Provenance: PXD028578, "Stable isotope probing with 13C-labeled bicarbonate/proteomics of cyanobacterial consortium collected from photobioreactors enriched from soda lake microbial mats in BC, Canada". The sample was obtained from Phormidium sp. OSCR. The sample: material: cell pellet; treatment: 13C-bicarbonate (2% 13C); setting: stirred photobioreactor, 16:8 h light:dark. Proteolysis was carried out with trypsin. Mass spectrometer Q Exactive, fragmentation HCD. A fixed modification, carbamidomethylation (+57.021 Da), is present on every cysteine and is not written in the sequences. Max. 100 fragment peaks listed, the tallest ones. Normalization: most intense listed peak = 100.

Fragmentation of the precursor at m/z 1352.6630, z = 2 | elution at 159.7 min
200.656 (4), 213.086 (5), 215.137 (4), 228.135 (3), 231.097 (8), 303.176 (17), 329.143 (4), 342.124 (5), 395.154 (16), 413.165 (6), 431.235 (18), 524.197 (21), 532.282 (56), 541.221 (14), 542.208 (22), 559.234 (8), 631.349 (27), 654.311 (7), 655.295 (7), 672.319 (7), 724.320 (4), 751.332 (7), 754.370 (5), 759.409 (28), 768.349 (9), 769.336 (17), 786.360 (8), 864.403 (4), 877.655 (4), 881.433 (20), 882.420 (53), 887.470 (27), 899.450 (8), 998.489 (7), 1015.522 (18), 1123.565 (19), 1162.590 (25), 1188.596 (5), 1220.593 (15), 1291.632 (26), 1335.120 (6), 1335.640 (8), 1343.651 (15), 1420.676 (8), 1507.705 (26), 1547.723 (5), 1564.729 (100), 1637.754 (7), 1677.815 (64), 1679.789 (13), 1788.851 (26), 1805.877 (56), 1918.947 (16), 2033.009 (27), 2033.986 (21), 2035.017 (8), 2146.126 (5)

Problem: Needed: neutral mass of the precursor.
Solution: The neutral mass is 2703.311 Da, from (m/z − 1.00728) × 2.

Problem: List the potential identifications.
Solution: QAETELNIQLGSEEFQQQVTQQR, 0.99

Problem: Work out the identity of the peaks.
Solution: 1564.729 y13, 1677.815 y14, 1805.877 y15, 532.282 y4, 882.420 b8-NH3, 759.409 y6, 887.470 y7, 631.349 y5, 2033.009 y17, 1291.632 y10, 1507.705 y12, 1788.851 y15-NH3, 1162.590 y9, 542.208 b5-NH3, 881.433 b8-H2O, 1123.565 b10-NH3, 1015.522 y8, 431.235 y3, 769.336 b7-NH3, 303.176 y2, 1918.947 y16, 1343.651 precursor-H2O 2+, 541.221 b5-H2O, 768.349 b7-H2O, 559.234 b5, 786.360 b7, 231.097 internal-ET, 1420.676 y11, 899.450 b8, 654.311 b6-H2O, 655.295 b6-NH3, 998.489 y8-NH3, 672.319 b6, 413.165 b4-NH3, 1188.596 y20 2+, 1547.723 y13-NH3, 754.370 y12 2+, 213.086 internal-ET-H2O, 329.143 b3, 228.135 internal-LN

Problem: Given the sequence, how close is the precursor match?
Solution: The theoretical m/z is 1352.6623, which gives an error of +0.5 ppm.

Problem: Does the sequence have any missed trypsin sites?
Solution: No, none.